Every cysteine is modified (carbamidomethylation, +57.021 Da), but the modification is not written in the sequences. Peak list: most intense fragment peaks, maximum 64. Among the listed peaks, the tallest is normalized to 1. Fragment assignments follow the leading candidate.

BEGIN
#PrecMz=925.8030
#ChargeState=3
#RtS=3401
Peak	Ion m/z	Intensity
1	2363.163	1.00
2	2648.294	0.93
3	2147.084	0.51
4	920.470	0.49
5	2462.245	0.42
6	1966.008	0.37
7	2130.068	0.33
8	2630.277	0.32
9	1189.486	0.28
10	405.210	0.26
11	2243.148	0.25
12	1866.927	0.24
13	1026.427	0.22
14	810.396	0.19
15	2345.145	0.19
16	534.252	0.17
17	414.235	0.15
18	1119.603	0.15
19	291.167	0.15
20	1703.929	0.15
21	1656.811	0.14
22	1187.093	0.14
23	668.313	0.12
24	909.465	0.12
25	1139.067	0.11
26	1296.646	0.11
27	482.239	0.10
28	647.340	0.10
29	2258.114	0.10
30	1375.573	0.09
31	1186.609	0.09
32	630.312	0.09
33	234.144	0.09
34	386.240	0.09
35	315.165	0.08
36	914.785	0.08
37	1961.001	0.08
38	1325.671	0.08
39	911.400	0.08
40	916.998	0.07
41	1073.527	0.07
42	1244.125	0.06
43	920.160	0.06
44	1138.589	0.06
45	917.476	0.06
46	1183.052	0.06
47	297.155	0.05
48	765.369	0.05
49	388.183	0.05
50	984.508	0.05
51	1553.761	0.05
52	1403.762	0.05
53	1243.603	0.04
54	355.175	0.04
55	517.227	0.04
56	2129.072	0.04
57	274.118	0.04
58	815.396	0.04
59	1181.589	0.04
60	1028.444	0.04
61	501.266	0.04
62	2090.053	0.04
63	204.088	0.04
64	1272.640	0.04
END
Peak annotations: 234.144 (y2), 291.167 (y3), 297.155 (b3-H2O), 315.165 (b3), 386.240 (a4), 388.183 (y4-NH3), 405.210 (y4), 414.235 (b4), 501.266 (b5), 517.227 (y5-NH3), 534.252 (y5), 630.312 (b6), 647.340 (y6), 810.396 (y7), 815.396 (b8), 909.465 (y8), 1119.603 (y10), 1181.589 (y20^2), 1403.762 (y12), 1656.811 (b14), 1866.927 (b16), 1961.001 (y16), 1966.008 (b17), 2129.072 (b18), 2258.114 (y19-NH3), 2345.145 (y20-NH3), 2630.277 (y23-NH3)
Top candidate: KGEVSEGQEEWIRQPIVYIENGSK [99%]
PTMs: none | Precursor mass error: -0.1 ppm | Backbone bonds with an ion: 14 of 23 | Observed mass: 2774.387 Da | Order not fixed by the main ion series: K1-E3, G7-Q8, E9-I12, R13-Q14, P15-I16, S23-K24

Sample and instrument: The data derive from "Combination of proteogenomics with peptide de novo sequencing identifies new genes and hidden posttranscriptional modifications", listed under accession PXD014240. Organism of origin: Sordaria macrospora. Sample conditions: strain: R19027 (wild type); genotype: wild type; genome: PRJNA391581; material: mycelium; time: 7 days; medium: BMM liquid medium; method: trypsin digestion, pH 8. Protease: trypsin.